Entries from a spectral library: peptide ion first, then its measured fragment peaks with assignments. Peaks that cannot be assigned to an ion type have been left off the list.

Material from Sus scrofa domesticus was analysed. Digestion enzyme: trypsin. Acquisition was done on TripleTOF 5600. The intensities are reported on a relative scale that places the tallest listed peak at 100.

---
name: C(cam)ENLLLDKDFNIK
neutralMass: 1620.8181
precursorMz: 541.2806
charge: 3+
mz: [129.103,262.088,290.080,387.091,404.124,489.212,496.775,517.198,521.302,535.283,535.608,553.321,619.316,636.331,731.391,764.429,879.455,968.499,992.539,1105.627,1332.747,1621.825]
intensity: [8,11,7,5,16,10,10,11,10,14,11,11,5,27,7,16,18,5,23,6,19,100]
assignment: ["y1-H2O","a2","b2","b3-NH3","b3","a4","y8^2","b4","y4","precursor-H2O^3","precursor-NH3^3","y9^2","y5-NH3","y5","y12^2","y6","y7","b8-H2O","y8","y9","y11","precursor"]
How sure: 0.99

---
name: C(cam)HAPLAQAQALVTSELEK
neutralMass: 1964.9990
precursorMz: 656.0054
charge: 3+
mz: [130.084,200.102,298.096,369.127,389.690,425.204,431.211,489.232,524.758,579.279,605.304,632.305,650.300,706.361,778.371,805.436,849.404,918.498,977.472,989.547,1117.605,1171.625]
intensity: [19,24,34,23,19,24,24,24,55,23,34,19,53,76,83,86,67,76,25,100,34,15]
assignment: ["y1-NH3","int AQ","b2","b3","b7^2","b8^2","int TSEL","b9^2","b10^2","b5","y5","b6-H2O","b6","y6","b7","y7","b8","y8","b9","y9","y10","y11-NH3"]
How sure: 0.99

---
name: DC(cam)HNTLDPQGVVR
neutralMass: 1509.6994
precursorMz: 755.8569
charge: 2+
mz: [110.072,158.095,175.118,226.117,252.107,283.141,298.096,373.262,395.118,412.142,413.125,430.274,513.189,527.166,558.347,609.807,618.330,628.221,638.357,655.388,698.346,770.420,838.312,839.302,856.318,883.499,966.529,984.545,1080.593,1081.580,1098.592,1235.639,1336.584]
intensity: [4,1,3,1,5,2,3,2,3,3,14,2,3,8,3,3,17,4,4,100,10,16,2,4,17,6,1,20,3,1,34,6,2]
assignment: ["imm(H)","y1-NH3","y1","int PQ","int HN","int PQG","int C(cam)H","y3","b3-H2O","int C(cam)HN","b3","y4","int C(cam)HNT","b4","y5","y11-NH3^2","y11^2","b5","y6-NH3","y6","y12^2","y7","b7-H2O","b7-NH3","b7","y8","y9-H2O","y9","y10-H2O","y10-NH3","y10","y11","b12"]
How sure: 0.99